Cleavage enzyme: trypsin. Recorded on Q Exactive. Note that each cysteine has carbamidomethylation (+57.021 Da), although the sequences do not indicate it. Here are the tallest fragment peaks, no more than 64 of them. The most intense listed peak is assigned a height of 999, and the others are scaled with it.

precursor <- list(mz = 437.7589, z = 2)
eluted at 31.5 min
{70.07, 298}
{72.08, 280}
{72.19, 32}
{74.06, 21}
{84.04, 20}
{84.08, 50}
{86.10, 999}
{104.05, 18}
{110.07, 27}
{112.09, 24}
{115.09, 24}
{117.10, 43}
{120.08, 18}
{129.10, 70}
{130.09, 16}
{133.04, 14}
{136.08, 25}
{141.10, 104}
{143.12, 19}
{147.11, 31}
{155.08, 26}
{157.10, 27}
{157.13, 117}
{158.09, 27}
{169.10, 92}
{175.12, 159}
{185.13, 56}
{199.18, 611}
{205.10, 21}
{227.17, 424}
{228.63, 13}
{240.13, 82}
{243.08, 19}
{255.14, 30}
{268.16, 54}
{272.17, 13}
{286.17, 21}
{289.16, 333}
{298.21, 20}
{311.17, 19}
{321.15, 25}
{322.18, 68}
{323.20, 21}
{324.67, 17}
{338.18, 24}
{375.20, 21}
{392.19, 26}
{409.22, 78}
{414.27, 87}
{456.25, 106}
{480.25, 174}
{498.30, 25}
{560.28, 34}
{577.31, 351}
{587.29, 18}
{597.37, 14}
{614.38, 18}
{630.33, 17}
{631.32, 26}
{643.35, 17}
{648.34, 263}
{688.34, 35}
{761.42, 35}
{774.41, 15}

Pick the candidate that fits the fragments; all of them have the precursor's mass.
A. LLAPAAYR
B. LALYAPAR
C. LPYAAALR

Selected: A, LLAPAAYR. b and y ions matched in the spectrum: 11 for A, 6 for B and 2 for C.

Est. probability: 99%
Ions assigned:
175.12	y1 +R
338.18	y2 +Y
409.22	y3 +A
480.25	y4 +A
577.31	y5 +P
289.16	y5 2+
648.34	y6 +A
324.67	y6 2+
761.42	y7 +L
227.17	b2 +LL
298.21	b3 +A
158.09	y1-NH3
321.15	y2-NH3
392.19	y3-NH3
560.28	y5-NH3
631.32	y6-NH3
199.18	a2
141.10	int(AP-CO)
157.13	int(LA-CO)
169.10	int(AP)
185.13	int(LA)
240.13	int(APA)
311.17	int(APAA)
70.07	immonium P
86.10	immonium L/I
112.09	immonium R-NH3
136.08	immonium Y